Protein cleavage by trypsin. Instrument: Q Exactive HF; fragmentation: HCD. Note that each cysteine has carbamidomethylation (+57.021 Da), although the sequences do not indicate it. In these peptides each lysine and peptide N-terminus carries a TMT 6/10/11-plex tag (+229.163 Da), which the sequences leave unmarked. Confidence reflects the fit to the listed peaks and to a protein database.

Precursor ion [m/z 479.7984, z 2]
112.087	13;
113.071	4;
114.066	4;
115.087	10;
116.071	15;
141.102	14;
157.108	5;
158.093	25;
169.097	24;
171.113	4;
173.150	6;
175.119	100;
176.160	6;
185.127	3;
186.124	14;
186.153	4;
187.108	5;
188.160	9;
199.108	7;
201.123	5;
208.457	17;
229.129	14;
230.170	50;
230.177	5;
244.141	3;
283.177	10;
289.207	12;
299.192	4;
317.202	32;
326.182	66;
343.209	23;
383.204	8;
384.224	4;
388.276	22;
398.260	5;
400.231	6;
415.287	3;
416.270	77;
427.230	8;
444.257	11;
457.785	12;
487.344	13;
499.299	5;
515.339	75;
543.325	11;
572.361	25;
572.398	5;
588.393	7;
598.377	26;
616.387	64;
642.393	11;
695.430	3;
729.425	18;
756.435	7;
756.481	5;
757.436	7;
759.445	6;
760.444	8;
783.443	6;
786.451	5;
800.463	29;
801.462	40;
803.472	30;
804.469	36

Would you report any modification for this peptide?
No reportable modification.

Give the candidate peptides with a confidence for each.
SVVTPAR (99%)

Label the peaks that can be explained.
112.09 = immonium R-NH3, 141.10 = int(PA-CO), 157.11 = y_1-H2O, 158.09 = y_1-NH3, 169.10 = int(PA), 171.11 = int(TP-CO), 175.12 = y_1, 199.11 = int(TP), 201.12 = int(VT), 229.13 = y_2-NH3, 230.17 = cleaved tag, 289.21 = a_1, 317.20 = b_1, 326.18 = y_3-NH3, 343.21 = y_3, 388.28 = a_2, 398.26 = b_2-H2O, 416.27 = b_2, 427.23 = y_4-NH3, 444.26 = y_4, 487.34 = a_3, 515.34 = b_3, 543.33 = y_5, 588.39 = a_4, 598.38 = b_4-H2O, 616.39 = b_4, 642.39 = y_6, 695.43 = b_5-H2O

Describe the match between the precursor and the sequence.
Taking 479.7978 as the calculated m/z, the error equals +1.3 ppm.